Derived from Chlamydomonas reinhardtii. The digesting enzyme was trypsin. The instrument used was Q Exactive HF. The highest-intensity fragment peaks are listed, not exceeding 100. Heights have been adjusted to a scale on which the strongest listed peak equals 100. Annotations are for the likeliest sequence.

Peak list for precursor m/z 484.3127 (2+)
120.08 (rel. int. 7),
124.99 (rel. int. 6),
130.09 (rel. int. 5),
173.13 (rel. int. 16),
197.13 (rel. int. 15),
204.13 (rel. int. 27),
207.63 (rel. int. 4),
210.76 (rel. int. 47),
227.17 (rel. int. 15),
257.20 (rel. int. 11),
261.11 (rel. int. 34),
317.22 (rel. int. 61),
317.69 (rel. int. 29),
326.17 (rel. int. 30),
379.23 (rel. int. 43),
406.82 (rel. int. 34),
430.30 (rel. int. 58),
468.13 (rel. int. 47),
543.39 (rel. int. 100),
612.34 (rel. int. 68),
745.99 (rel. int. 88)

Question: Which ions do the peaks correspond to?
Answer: 543.39 y(5); 317.22 y(3); 430.30 y(4); 326.17 b(3); 204.13 y(2); 197.13 a(2); 130.09 y(1)-NH3

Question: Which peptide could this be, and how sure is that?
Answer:
* (pyro)-QLTVLLLGK (99%)

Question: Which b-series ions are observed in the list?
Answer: b3.

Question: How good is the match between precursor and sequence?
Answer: The m/z calculates to 484.3130, so the error is -0.5 ppm.

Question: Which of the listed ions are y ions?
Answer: y2, y3, y4 and y5.